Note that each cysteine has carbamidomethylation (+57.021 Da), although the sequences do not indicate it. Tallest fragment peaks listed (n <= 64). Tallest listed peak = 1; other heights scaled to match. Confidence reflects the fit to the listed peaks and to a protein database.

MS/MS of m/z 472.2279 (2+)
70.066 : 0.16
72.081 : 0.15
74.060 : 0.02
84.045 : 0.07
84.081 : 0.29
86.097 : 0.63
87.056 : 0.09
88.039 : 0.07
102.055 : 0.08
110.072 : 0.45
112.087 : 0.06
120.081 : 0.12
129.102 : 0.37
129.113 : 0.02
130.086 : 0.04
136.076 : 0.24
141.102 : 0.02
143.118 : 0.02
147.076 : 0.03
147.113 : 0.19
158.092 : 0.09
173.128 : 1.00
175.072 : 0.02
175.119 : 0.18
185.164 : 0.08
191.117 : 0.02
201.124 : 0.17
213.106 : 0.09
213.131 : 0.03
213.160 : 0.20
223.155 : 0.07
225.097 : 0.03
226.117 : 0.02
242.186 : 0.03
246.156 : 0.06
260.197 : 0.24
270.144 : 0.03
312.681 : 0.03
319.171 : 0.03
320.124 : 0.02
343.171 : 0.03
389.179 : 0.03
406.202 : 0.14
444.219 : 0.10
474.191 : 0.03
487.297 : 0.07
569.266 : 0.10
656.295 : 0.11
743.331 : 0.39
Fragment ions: y1 +R at 175.119; y3 +GS at 319.171; y4 +S at 406.202; y5 +Y at 569.266; y6 +S at 656.295; y7 +S at 743.331; b2 +SL at 201.124; y1-NH3 at 158.092; y4-NH3 at 389.179; b3-H2O at 270.144; a2 at 173.128; int SS-CO at 147.076; int SS at 175.072; immonium L/I at 86.097; immonium R-NH3 at 112.087; immonium R at 129.113; immonium Y at 136.076
Candidate: SLSSYSGSR
Confidence in the match: firm, 99%
Calculated monoisotopic mass: 942.4407 Da; Explained intensity: 50%; Bond coverage: 6 of 8; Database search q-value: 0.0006; Protein: Leucine-rich repeat flightless-interacting protein 2 (DPMN_149538, A0A9D4FG58); Residues: 46-54; Measured neutral mass: 942.441 Da; Order not fixed by the main ion series: S1-L2, G7-S8

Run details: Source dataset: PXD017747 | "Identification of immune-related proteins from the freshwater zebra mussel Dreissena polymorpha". Taxon: Dreissena polymorpha. Cleaved with trypsin. Instrument = Q Exactive HF.